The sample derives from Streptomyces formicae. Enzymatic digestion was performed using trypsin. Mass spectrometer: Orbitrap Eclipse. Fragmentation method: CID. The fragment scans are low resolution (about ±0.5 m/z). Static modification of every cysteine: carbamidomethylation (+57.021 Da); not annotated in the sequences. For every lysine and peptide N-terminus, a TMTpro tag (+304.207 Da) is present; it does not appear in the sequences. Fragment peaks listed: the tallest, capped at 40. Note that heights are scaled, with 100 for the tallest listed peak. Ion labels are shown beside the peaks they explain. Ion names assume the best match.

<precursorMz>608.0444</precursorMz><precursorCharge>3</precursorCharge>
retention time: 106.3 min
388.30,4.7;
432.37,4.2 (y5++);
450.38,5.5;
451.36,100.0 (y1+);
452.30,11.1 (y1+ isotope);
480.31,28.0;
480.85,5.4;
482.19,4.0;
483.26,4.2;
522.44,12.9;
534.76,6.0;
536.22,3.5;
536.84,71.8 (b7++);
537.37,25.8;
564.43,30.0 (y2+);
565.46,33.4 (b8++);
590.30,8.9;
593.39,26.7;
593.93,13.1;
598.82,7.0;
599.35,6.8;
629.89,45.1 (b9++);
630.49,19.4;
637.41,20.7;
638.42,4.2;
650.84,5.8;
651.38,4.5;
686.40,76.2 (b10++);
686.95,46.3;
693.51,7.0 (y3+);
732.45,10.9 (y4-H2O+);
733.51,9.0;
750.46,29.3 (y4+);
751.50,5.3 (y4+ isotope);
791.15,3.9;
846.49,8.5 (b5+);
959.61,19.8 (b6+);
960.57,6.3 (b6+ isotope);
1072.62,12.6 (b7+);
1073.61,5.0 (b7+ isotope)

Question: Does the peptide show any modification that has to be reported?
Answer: No.

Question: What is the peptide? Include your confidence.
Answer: LAIEDLIGELK 99%

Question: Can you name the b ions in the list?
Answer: b5, b6, b7, b8, b9 and b10.

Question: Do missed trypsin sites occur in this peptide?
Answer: Missed sites: 0.

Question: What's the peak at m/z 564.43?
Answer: m/z: 564.43 | Ion: y2+ | Description: the last 2 residues (LK), charge 1+